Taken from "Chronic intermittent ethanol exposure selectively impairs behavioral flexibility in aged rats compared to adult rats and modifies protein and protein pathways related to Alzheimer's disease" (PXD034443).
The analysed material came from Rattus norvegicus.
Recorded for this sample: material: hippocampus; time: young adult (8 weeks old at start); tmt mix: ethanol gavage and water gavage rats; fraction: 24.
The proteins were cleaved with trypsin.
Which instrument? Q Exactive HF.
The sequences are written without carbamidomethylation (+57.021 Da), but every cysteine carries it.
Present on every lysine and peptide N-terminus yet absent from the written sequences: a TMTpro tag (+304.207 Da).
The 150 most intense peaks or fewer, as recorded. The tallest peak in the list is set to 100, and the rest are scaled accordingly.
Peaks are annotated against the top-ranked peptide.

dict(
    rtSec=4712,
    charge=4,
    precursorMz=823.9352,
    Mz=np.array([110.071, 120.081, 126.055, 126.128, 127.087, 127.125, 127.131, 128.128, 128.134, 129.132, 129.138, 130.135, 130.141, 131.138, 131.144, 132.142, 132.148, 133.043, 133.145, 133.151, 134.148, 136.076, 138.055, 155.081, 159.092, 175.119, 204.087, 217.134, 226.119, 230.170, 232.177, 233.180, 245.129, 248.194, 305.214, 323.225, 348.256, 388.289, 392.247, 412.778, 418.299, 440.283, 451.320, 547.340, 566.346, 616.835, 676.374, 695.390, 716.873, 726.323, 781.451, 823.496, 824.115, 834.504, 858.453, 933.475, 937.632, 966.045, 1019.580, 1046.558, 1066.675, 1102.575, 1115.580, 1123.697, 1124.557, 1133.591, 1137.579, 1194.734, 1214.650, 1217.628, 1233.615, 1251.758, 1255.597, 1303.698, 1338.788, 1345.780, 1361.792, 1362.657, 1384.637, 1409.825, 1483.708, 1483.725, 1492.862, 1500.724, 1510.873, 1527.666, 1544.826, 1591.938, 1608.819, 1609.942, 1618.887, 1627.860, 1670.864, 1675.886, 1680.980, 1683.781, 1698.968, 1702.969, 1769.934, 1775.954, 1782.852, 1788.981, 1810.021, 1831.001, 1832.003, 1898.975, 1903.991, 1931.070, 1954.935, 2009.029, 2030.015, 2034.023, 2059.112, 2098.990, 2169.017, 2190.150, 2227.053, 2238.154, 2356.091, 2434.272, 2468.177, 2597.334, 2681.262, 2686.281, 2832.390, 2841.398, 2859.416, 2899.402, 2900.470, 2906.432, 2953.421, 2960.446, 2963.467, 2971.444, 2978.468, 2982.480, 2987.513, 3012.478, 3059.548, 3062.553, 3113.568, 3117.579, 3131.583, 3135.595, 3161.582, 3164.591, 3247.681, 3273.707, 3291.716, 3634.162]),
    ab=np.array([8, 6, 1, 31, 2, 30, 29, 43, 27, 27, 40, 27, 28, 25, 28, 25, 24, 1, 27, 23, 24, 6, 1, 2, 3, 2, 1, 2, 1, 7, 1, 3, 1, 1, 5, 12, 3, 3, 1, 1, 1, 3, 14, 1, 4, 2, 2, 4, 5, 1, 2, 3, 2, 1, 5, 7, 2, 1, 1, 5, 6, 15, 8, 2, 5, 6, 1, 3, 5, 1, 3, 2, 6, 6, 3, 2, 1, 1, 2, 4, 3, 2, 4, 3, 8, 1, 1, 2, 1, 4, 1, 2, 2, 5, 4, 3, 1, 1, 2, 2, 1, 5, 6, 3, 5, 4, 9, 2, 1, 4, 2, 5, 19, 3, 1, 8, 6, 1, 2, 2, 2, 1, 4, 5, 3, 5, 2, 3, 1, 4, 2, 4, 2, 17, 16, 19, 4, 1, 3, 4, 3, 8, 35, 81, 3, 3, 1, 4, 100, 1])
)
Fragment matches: no ion series assigned
Top hit: no peptide assigned
Precursor neutral mass: 3291.712 Da